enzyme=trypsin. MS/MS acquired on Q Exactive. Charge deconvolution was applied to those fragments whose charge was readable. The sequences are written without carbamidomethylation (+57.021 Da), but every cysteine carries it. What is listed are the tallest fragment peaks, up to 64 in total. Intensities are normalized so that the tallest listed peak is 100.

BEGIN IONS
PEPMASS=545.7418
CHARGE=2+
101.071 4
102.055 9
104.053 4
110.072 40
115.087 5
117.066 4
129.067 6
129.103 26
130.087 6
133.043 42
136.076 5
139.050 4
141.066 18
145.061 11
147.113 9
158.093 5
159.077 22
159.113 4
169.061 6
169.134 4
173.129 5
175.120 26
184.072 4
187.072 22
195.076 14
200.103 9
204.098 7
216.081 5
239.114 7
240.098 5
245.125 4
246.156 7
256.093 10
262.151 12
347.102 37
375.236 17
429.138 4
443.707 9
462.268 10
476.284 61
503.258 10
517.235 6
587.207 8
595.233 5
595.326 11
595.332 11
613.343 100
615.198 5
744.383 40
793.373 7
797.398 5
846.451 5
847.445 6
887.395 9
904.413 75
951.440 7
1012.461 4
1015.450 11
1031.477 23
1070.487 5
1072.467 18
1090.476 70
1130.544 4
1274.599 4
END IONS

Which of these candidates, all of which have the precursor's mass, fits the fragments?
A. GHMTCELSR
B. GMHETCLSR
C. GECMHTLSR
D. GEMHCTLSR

Selected: C, GECMHTLSR.

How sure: 99%
Identified fragments: 102.055 is imm E; 104.053 is imm M; 110.072 is imm H; 133.043 is imm C(cam); 158.093 is y1-17; 159.077 is a2; 169.061 is b2-18; 175.120 is y1; 187.072 is b2; 239.114 is internal-HT; 245.125 is y2-17; 262.151 is y2; 347.102 is b3; 375.236 is y3; 429.138 is internal-CMH; 443.707 is y7-18^2; 476.284 is y4; 517.235 is y8^2; 587.207 is a5; 595.332 is y5-18; 613.343 is y5; 615.198 is b5; 744.383 is y6; 887.395 is y7-17; 904.413 is y7; 1015.450 is y8-18; 1090.476 is precursor